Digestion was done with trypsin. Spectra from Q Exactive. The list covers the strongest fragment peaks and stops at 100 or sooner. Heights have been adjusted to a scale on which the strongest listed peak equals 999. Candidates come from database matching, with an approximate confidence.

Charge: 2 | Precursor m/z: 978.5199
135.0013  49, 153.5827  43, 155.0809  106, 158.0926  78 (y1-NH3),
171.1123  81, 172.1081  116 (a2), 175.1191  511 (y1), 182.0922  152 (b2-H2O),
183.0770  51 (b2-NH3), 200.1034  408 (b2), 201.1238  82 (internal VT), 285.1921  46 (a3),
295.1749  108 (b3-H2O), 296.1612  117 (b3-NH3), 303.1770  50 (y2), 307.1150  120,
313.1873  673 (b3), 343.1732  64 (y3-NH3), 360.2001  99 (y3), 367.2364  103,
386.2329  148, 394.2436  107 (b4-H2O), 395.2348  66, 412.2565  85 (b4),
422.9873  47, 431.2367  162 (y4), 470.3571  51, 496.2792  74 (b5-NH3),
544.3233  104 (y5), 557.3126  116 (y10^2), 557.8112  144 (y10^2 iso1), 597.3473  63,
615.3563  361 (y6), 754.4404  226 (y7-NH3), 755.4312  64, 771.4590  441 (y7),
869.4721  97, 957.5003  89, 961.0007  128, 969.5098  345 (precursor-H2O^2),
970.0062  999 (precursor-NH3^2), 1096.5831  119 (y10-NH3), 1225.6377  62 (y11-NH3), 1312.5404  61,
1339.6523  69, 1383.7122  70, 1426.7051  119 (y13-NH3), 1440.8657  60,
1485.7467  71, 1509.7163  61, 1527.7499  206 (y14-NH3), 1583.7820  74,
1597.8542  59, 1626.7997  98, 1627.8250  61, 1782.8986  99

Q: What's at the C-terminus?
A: R (arginine).

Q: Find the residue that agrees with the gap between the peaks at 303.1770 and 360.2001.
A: Subtraction gives 57.0231, which matches the residue mass of glycine (G) (57.0215).

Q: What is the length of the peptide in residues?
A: A total of 18 residues.

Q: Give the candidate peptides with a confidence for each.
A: QALVTSNENLDRALAGQR
Confidence: almost certain, 99%